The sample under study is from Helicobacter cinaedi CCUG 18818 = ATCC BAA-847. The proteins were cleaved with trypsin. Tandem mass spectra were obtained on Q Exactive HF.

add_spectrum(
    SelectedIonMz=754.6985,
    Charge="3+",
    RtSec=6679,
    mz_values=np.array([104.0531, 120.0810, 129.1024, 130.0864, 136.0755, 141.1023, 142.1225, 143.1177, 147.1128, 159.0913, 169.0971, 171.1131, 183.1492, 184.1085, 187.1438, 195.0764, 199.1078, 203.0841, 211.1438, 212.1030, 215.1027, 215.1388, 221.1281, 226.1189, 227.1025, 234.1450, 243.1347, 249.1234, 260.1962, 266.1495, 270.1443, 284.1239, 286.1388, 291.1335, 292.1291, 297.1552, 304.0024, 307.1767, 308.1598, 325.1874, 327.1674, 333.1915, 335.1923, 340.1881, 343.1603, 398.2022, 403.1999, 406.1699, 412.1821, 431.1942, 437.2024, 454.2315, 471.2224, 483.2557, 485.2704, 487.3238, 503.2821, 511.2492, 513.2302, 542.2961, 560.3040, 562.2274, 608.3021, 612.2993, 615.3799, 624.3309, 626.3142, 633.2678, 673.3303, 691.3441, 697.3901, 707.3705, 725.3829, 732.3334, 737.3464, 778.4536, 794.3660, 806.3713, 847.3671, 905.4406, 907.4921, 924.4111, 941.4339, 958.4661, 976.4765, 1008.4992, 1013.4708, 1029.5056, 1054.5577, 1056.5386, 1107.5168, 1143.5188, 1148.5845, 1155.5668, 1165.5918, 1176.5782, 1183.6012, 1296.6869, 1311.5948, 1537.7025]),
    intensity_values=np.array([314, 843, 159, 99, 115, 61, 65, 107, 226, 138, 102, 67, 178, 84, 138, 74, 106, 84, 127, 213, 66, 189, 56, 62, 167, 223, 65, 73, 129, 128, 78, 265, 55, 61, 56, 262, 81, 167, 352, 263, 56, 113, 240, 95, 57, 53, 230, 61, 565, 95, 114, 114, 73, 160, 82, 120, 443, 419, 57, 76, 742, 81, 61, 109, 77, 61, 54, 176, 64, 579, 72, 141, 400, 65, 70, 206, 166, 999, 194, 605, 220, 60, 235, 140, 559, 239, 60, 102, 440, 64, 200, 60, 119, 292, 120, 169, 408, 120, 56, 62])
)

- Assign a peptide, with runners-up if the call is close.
    ITPAQDVPEGFMAVDMGPATSK, near certain, 99%

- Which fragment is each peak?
  104.0531 [Imm-M], 120.0810 [Imm-F], 129.1024 [y(1)-18], 130.0864 [y(1)-17], 141.1023 [internal PA-28], 143.1177 [internal AV-28], 147.1128 [y(1)], 169.0971 [internal PA], 171.1131 [internal AV], 187.1438 [a(2)], 199.1078 [internal TP], 203.0841 [internal MA], 215.1027 [internal DV], 215.1388 [b(2)], 226.1189 [internal GPA], 227.1025 [internal PE], 234.1450 [y(2)], 270.1443 [internal TPA], 284.1239 [internal PEG], 286.1388 [internal AVD], 297.1552 [internal PAQ], 327.1674 [internal GPAT], 335.1923 [y(3)], 343.1603 [internal QDV], 398.2022 [internal TPAQ], 412.1821 [internal PAQD], 431.1942 [internal PEGF], 485.2704 [y(5)-18], 503.2821 [y(5)], 511.2492 [internal PAQDV], 542.2961 [y(6)-18], 560.3040 [y(6)], 608.3021 [b(6)-18], 626.3142 [b(6)], 633.2678 [internal PEGFMA], 673.3303 [y(7)-18], 691.3441 [y(7)], 697.3901 [a(7)], 707.3705 [b(7)-18], 725.3829 [b(7)], 806.3713 [y(8)], 905.4406 [y(9)], 958.4661 [y(10)-18], 976.4765 [y(10)], 1008.4992 [b(10)], 1107.5168 [y(11)], 1155.5668 [b(11)], 1311.5948 [y(13)], 1537.7025 [y(15)]
Probable co-eluting peptide: NPLEFEYQNILK/2 at m/z 754.40, with 212.1030 [b(2)], 260.1962 [y(2)], 325.1874 [b(3)], 454.2315 [b(4)], 487.3238 [y(4)], 615.3799 [y(5)], 907.4921 [y(7)], 1054.5577 [y(8)], 1183.6012 [y(9)], 1296.6869 [y(10)]